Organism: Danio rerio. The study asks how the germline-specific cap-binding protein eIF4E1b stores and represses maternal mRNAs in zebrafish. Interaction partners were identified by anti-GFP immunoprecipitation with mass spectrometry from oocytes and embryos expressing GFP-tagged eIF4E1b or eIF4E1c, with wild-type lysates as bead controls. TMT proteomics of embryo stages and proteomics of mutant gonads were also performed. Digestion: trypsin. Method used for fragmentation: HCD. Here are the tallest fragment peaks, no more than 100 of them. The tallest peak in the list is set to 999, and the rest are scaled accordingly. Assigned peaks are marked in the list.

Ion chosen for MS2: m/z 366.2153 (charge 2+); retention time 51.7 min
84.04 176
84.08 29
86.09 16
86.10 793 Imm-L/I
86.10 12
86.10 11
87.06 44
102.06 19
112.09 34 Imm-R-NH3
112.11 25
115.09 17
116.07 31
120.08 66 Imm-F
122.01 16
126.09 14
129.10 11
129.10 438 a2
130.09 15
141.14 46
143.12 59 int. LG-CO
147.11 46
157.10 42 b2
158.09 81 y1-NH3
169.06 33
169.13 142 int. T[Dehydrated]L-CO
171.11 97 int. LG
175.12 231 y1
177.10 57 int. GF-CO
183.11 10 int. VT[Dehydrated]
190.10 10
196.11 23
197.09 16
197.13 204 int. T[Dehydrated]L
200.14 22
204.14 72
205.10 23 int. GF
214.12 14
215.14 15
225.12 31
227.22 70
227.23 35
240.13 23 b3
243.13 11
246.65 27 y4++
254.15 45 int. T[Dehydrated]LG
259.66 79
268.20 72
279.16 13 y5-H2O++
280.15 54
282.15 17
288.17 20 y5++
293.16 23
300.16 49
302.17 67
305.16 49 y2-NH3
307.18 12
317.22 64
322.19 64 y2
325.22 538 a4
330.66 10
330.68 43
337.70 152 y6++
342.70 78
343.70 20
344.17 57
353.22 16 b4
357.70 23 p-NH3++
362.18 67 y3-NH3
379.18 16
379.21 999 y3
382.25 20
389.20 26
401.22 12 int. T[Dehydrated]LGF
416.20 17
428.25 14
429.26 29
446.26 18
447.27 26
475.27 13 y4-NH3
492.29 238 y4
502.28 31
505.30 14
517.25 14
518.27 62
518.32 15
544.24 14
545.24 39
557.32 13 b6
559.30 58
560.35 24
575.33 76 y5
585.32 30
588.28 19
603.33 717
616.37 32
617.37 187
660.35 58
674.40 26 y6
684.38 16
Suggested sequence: GVT[Dehydrated]LGFR - 0.90
PTMs: dehydration on T3
Calculated mass: 730.4126 Da
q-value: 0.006
Protein's organism: Danio rerio
Measured neutral mass: 730.416 Da